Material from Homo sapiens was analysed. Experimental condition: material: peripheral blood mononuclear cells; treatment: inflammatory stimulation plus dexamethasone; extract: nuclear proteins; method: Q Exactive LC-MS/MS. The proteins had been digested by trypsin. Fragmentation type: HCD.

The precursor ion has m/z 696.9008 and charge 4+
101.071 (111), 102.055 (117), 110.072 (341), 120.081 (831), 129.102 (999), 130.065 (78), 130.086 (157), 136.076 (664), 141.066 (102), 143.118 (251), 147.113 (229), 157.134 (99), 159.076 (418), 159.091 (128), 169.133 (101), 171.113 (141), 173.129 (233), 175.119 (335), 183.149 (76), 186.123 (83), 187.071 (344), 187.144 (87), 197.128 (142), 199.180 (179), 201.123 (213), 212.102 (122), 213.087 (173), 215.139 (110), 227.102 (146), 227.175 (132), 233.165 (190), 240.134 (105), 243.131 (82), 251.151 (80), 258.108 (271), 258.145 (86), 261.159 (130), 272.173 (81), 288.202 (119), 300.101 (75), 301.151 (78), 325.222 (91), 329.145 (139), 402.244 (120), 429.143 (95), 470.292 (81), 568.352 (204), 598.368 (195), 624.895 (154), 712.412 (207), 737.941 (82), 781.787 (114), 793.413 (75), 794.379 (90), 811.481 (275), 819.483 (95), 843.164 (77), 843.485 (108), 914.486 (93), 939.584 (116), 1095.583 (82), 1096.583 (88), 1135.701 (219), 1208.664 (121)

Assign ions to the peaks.
- 101.071: imm Q
- 102.055: imm E
- 159.076: a2
- 175.119: y1
- 187.071: b2
- 258.108: b3
- 272.173: y2
- 301.151: a4
- 325.222: PVK internal
- 329.145: b4
- 470.292: y8++
- 568.352: y10++
- 598.368: y5
- 624.895: y11++
- 712.412: y6
- 737.941: y13++
- 781.787: y21+++
- 811.481: y7
- 819.483: y22+++
- 843.164: y23+++
- 939.584: y8
- 1135.701: y10

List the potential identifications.
N(deam)AAALSQALRLEAPELPVKVNPTKPR (confidence 0.99)

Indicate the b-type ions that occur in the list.
b2, b3 and b4.

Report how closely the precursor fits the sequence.
By calculation the m/z is 696.8987, which means an error of +3.0 ppm.

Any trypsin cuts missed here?
Yes; the enzyme missed 2, after R10 and K19.

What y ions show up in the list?
y1, y2, y5, y6, y7, y8, y10, y11, y13, y21, y22 and y23.